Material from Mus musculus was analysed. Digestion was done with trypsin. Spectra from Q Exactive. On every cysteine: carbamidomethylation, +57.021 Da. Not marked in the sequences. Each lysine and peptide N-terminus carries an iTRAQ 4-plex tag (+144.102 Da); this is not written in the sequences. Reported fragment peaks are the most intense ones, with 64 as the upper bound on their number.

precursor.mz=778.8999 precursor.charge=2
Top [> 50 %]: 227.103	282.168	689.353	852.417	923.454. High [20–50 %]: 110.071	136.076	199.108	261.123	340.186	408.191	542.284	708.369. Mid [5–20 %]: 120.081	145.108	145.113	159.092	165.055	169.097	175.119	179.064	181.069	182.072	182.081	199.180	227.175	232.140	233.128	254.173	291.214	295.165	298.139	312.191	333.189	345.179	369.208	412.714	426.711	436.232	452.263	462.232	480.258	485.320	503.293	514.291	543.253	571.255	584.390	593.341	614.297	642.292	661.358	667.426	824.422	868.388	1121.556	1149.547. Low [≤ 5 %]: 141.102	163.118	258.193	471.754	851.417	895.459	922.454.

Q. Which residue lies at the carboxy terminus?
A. Tyrosine, written Y.

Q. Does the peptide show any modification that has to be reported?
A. No modifications to list.

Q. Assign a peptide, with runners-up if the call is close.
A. HPYFYAPELLY, almost certain

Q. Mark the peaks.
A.
y1: 182.081
y2: 295.165
b1: 282.168
b3: 542.284
b4: 689.353
b5: 852.417
b5++: 426.711
b6: 923.454
b6++: 462.232
b8: 1149.547
a1: 254.173
a3: 514.291
a4: 661.358
a5: 824.422
a6: 895.459
a8: 1121.556
AP-CO internal: 141.102
AP internal: 169.097
PE-CO internal: 199.108
LL-CO internal: 199.180
PE internal: 227.103
LL internal: 227.175
PY-CO internal: 233.128
PY internal: 261.123
APE internal: 298.139
PEL internal: 340.186
PYF internal: 408.191
PYFY internal: 571.255
PYFYA internal: 642.292
imm H: 110.071
imm F: 120.081
imm Y: 136.076
tag ion: 145.108

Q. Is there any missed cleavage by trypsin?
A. Missed cleavages: none.

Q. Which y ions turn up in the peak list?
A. y1 and y2.